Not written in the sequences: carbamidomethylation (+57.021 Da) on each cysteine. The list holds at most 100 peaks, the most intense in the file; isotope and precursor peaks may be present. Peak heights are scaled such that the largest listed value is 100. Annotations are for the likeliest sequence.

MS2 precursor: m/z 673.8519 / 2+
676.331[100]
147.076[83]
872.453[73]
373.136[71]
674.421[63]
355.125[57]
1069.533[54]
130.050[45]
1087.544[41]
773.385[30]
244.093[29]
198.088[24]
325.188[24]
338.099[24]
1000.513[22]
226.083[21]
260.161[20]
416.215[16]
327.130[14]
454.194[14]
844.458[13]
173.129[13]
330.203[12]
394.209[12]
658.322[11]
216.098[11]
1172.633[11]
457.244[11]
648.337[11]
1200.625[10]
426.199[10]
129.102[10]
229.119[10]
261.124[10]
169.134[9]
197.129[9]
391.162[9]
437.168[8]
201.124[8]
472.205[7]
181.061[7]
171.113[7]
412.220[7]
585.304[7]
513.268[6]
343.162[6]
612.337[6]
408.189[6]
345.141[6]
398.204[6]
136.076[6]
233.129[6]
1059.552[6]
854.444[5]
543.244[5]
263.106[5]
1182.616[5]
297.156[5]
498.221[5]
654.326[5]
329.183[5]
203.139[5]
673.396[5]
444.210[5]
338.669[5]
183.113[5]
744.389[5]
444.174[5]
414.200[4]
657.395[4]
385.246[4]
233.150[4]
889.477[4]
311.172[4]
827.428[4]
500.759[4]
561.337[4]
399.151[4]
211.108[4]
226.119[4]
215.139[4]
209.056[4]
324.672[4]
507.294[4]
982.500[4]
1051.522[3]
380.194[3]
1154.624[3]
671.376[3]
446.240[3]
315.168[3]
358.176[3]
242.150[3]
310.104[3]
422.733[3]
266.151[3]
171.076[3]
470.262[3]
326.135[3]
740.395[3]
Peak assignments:
y1-17	130.050
immonium Y	136.076
y1	147.076
PV-28 internal	169.134
SI-28 internal	173.129
SI-18 internal	183.113
PV internal	197.129
QS-18 internal	198.088
SI internal	201.124
QS internal	216.098
PY-28 internal	233.129
y2-18	242.150
y2	260.161
PY internal	261.124
VQS-18 internal	297.156
VQS internal	315.168
PVQ internal	325.188
y3-18	329.183
b6^2+	338.669
PYP internal	358.176
b4-18	398.204
PVQS internal	412.220
b4	416.215
y4-18	457.244
b9^2+	500.759
b5	513.268
PYPVQ internal	585.304
a6	648.337
b6-18	658.322
y6	671.376
b6	676.331
b7	773.385
a8	844.458
b8-18	854.444
b8	872.453
b9-18	982.500
b9	1000.513
a10	1059.552
b10-18	1069.533
b10	1087.544
a11	1172.633
b11-18	1182.616
b11	1200.625
Ranked matches: {"KGTEPYPVQSIQ": 0.98}
PTMs: none
Formula: C60H95N15O20
Precursor mass error: +1.1 ppm
Share of listed intensity explained: 58%
Source protein: Probable phosphomannomutase (F52B11.2, Q9XUE6)
Residues: 83-94
Precursor neutral mass: 1345.689 Da
Peptide ends: one end was not made by the enzyme
Stretches of unproven order: K1-E4

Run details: Organism(s): Caenorhabditis elegans. Sample details: strain: syp-4::ha(ie29); gfp::cosa-1(meIs8); genotype: HA-tagged SYP-4, GFP-tagged COSA-1; material: meiotic nuclei from germline; time: young adult (48 hours after L1); medium: peptone-enriched nematode growth medium with E. coli OP50; treatment: bait: anti-HA antibody (SYP-4::HA); extract: anti-HA immunoprecipitation, in-gel digestion. Digestion of the proteins employed chymotrypsin.